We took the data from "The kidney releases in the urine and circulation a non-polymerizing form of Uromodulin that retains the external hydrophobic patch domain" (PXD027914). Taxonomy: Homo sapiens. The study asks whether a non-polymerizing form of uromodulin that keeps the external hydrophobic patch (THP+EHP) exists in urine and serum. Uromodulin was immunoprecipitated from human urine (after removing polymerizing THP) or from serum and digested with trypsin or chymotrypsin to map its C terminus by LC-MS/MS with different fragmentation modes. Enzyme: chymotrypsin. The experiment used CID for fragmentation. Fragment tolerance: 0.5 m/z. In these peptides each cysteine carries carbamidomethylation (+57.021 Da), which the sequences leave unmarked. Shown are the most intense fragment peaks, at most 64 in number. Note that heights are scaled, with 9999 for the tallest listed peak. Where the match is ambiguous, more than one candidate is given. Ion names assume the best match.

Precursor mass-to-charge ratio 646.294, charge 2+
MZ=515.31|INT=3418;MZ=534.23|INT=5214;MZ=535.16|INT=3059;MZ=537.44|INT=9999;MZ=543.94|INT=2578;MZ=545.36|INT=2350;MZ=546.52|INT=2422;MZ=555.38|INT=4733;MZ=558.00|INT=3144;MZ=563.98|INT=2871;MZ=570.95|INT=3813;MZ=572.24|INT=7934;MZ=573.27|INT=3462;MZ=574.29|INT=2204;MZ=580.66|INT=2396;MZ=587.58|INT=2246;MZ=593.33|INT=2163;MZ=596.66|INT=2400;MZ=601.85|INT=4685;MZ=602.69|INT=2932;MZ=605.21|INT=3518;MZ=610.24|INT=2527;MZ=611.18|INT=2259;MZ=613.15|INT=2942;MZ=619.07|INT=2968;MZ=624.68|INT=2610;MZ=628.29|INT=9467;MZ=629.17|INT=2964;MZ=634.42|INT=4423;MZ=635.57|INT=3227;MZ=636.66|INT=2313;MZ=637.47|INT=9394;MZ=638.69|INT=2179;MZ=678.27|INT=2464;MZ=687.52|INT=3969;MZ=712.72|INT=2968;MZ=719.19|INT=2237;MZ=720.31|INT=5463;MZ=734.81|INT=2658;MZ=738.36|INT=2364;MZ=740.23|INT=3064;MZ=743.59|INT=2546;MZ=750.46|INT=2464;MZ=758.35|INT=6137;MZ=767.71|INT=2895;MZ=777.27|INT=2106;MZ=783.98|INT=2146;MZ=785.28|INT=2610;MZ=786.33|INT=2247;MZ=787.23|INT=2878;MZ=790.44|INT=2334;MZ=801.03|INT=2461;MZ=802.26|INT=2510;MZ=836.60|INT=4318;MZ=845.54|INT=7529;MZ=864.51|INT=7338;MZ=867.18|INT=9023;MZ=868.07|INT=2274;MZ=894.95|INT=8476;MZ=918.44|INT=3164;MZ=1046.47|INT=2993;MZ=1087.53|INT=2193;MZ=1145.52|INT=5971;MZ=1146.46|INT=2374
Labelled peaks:
534.23  y4
605.21  y5 +A
720.31  y6 +D
572.24  b5
758.35  b7 +DA
918.44  b8 +C
1046.47  b9 +Q
1145.52  b10 +V
637.47  prec-H2O++
573.27  b5 iso1
Sequence: QGCLLDACQVQ - 0.99
Elemental formula: C51H86N16O19S2
Calculated mass: 1290.5697 Da
Share of listed intensity explained: 22%
Cleavages seen: 6 of 10
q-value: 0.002
Specificity: one end was not made by the enzyme
Order not fixed by the main ion series: Q1-L5